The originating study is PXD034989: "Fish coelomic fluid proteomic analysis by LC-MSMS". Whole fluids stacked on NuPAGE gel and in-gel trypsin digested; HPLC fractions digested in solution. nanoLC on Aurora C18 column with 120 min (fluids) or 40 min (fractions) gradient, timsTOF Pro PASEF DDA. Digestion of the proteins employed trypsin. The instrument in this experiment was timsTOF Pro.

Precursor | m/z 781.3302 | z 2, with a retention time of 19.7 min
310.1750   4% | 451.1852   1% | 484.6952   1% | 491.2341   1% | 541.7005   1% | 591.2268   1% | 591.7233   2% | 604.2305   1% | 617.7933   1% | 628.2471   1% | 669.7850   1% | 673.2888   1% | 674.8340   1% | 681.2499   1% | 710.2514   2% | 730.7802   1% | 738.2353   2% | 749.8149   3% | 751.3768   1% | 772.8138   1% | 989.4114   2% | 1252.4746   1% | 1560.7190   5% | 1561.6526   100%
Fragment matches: y2 +YK at 310.1750, b5 at 710.2514, b9++ at 591.2268, b10 +A at 1252.4746, precursor-NH3++ at 772.8138, precursor at 1561.6526, b9++ 13C at 591.7233
Putative peptide: RC[Carbamidomethyl]DYDEENVAYK
Chance of being right: 90%
Molecular formula: C65H96N18O25S
Monoisotopic mass: 1560.6515 Da
Backbone bonds with an ion: 3 of 11
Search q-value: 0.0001
Protein match: Zonadhesin-like (LOC116037329, A0A8D0ARM6)
Protein positions: 618-629
Neutral mass: 1560.646 Da
Stretches of unproven order: R1-D5, E6-V9, Y11-K12